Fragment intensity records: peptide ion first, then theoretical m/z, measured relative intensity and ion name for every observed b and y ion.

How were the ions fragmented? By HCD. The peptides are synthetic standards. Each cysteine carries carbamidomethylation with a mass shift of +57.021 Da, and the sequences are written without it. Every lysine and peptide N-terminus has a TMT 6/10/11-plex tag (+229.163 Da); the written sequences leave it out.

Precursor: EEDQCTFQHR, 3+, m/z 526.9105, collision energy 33
(156.59, 5) y2++; (175.12, 39) y1+
(294.16, 12) y4++; (312.18, 34) y2+
(344.68, 12) y5++; (359.21, 9) b1+
(424.70, 11) y6++; (440.24, 48) y3+
(488.26, 25) b2+; (587.30, 78) y4+
(603.28, 100) b3+; (688.35, 70) y5+
(702.81, 6) b9++; (731.34, 60) b4+
(848.38, 31) y6+; (891.37, 11) b5+
(992.42, 8) b6+

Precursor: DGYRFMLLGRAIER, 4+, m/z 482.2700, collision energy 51
(175.12, 100) y1+; (304.16, 17) y2+
(345.20, 46) b1+; (351.21, 4) y6++
(361.20, 55) b4++; (402.22, 50) b2+
(407.75, 6) y7++; (417.25, 14) y3+
(434.73, 13) b5++; (464.29, 9) y8++
(480.27, 5) b10+++; (488.28, 26) y4+
(500.25, 16) b6++; (529.81, 8) y9++
(556.79, 8) b7++; (565.28, 20) b3+
(603.34, 7) y10++; (641.84, 4) b9++
(701.41, 3) y6+

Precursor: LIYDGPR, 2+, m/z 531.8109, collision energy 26
(175.12, 4) y1+; (329.19, 100) y3+
(343.25, 7) b1+; (456.34, 6) b2+
(607.28, 2) y5+; (619.40, 3) b3+
(720.37, 4) y6+; (734.43, 87) b4+
(791.45, 5) b5+; (888.50, 1) b6+

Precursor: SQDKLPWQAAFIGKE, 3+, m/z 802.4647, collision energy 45
(317.20, 18) b1+; (445.26, 21) b2+
(459.28, 45) b4++; (505.32, 14) y2+
(515.82, 37) b5++; (560.29, 100) b3+
(562.34, 51) y3+; (564.34, 14) b6++
(657.38, 14) b7++; (675.42, 24) y4+
(688.38, 7) y10++; (721.41, 22) b8++
(756.93, 9) b9++; (792.45, 3) b10++
(822.49, 13) y5+; (893.53, 9) y6+
(917.55, 14) b4+; (964.57, 8) y7+
(1030.63, 8) b5+; (1092.63, 2) y8+
(1375.76, 2) y10+

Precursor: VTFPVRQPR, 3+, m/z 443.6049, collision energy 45
(175.12, 82) y1+; (272.17, 26) y2+
(329.24, 67) b1+; (376.73, 10) y6++
(400.23, 11) y3+; (430.29, 100) b2+
(450.26, 8) y7++; (465.29, 5) b6++
(500.79, 6) y8++; (577.35, 48) b3+
(752.45, 6) y6+

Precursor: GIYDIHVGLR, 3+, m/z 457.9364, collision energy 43
(175.12, 52) y1+; (287.19, 39) b1+
(288.20, 9) y2+; (291.18, 20) y5++
(345.22, 39) y3+; (400.28, 48) b2+
(444.29, 75) y4+; (563.34, 19) b3+
(581.35, 20) y5+; (678.37, 100) b4+
(694.44, 3) y6+; (791.45, 5) b5+

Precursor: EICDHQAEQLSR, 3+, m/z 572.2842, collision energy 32
(175.12, 13) y1+; (262.15, 8) y2+
(359.21, 9) b1+; (375.24, 8) y3+
(416.22, 3) y7++; (442.71, 45) b5++
(472.30, 9) b2+; (484.75, 22) y8++
(503.29, 19) y4+; (506.74, 61) b6++
(542.26, 20) b7++; (606.78, 15) b8++
(622.28, 2) y10++; (632.34, 39) y5+
(670.81, 12) b9++; (678.82, 3) y11++
(703.37, 100) y6+; (727.35, 3) b10++
(747.35, 73) b4+; (770.87, 4) b11++
(831.43, 54) y7+; (884.41, 22) b5+
(968.49, 3) y8+; (1083.51, 2) b7+

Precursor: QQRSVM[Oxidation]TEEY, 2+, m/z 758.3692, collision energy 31
(182.08, 18) y1+; (311.12, 11) y2+
(358.23, 14) b1+; (414.75, 14) b5++
(486.29, 7) b2+; (488.27, 16) b6++
(538.79, 9) b7++; (541.21, 6) y4+
(603.31, 62) b8++; (642.39, 7) b3+
(667.83, 100) b9++; (729.42, 9) b4+
(828.49, 16) b5+; (975.52, 6) b6+
(1030.45, 5) y8+; (1158.51, 8) y9+
(1205.61, 8) b8+

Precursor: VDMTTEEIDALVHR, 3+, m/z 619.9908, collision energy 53
(175.12, 30) y1+; (312.18, 9) y2+
(329.24, 18) b1+; (411.25, 7) y3+
(412.24, 1) y7++; (444.27, 100) b2+
(524.33, 3) y4+; (575.31, 21) b3+
(595.37, 12) y5+; (676.35, 10) b4+
(710.39, 6) y6+; (777.40, 4) b5+
(823.48, 1) y7+; (906.44, 4) b6+